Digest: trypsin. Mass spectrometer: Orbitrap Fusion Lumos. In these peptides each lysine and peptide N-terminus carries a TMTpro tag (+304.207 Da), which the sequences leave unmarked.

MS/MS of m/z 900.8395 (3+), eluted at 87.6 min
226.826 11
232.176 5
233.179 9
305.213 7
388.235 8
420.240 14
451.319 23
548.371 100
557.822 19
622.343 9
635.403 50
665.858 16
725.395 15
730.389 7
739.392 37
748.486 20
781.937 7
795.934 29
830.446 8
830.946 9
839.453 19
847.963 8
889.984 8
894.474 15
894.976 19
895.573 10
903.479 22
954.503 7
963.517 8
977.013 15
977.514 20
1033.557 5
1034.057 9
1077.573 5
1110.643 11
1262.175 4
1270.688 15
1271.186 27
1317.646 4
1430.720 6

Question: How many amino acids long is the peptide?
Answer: 15 residues in total.

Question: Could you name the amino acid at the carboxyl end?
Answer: Lysine, written K.

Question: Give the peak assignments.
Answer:
451.319: y1+
548.371: y2+
635.403: y3+
748.486: y4+
1110.643: y7+
420.240: b1+
557.822: b4++
622.343: b5++
665.858: b6++
739.392: b7++
795.934: b8++
839.453: b9++
903.479: b10++
977.013: b11++
1033.557: b12++
730.389: b7-H2O++
830.446: b9-H2O++
894.474: b10-H2O++
305.213: intact tag
830.946: b9-H2O++ iso1
894.976: b10-H2O++ iso1
977.514: b11++ iso1
1034.057: b12++ iso1

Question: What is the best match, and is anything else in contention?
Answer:
1) DFKDESFISQFLSPK	0.99